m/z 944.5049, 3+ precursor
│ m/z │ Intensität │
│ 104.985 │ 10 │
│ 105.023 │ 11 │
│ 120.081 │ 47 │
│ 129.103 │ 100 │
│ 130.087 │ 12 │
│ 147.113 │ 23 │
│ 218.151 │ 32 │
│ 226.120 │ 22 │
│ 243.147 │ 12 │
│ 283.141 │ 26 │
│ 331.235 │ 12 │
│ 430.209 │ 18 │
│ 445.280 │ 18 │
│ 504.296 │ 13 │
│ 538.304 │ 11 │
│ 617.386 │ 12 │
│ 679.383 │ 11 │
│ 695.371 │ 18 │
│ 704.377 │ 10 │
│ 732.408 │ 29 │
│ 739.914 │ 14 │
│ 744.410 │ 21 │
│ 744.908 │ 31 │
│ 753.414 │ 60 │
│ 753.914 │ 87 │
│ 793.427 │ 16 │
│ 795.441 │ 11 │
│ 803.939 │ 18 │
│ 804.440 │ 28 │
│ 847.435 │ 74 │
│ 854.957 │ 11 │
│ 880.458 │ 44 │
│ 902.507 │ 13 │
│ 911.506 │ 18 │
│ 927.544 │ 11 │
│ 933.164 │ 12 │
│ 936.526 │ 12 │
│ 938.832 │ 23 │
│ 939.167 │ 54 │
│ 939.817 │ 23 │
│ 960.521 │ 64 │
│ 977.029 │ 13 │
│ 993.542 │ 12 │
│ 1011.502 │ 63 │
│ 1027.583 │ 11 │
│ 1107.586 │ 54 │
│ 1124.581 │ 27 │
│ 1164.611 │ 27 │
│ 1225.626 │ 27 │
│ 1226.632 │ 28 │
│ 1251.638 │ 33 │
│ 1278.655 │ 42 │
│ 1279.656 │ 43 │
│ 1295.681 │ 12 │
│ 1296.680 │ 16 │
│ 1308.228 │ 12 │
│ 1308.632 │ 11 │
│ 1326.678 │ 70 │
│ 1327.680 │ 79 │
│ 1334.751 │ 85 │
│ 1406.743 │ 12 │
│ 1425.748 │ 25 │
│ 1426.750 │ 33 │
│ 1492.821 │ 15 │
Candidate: RLAYLDDIFGNKVTTLMSNSFNIAK [near certain]
Elemental formula: C127H203N33O38S
Calculated monoisotopic mass: 2830.4688 Da
Precursor error: +8.5 ppm
Intensity explained: 76%
Bonds covered: 20 of 24
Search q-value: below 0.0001
Taxon: Methanococcus maripaludis
Order not fixed by the main ion series: R1-Y4, S20-F21
Identified fragments: imm(F) at 120.081, y(1)-H2O at 129.103, y(1)-NH3 at 130.087, y(1) at 147.113, y(2) at 218.151, int. NK at 243.147, y(3) at 331.235, y(4) at 445.280, b(4) at 504.296, b(5) at 617.386, y(6) at 679.383, b(12)-NH3²⁺ at 695.371, y(13)-H2O²⁺ at 704.377, b(6) at 732.408, b(13)-H2O²⁺ at 744.410, b(13)-NH3²⁺ at 744.908, b(13)²⁺ at 753.414, b(13)²⁺ isotope at 753.914, y(7) at 793.427, b(14)²⁺ at 803.939, b(14)²⁺ isotope at 804.440, b(7) at 847.435, y(8) at 880.458, precursor-NH3³⁺ at 938.832, precursor-NH3³⁺ isotope at 939.167, b(8) at 960.521, y(9) at 1011.502, b(9) at 1107.586, y(10) at 1124.581, b(10) at 1164.611, y(11) at 1225.626, y(11) isotope at 1226.632, b(11) at 1278.655, b(11) isotope at 1279.656, y(12) at 1326.678, y(12) isotope at 1327.680, b(12) at 1406.743, y(13) at 1425.748, y(13) isotope at 1426.750

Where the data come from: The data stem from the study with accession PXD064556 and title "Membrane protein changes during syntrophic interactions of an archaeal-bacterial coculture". Species in the dataset: Nitratidesulfovibrio vulgaris str. Hildenborough and Methanococcus maripaludis S2. Sample details: material: whole cells; medium: CCMA medium, anaerobic, 37 °C; time: stationary phase. Protein cleavage by trypsin. Run on Orbitrap Exploris 480, fragmented with HCD.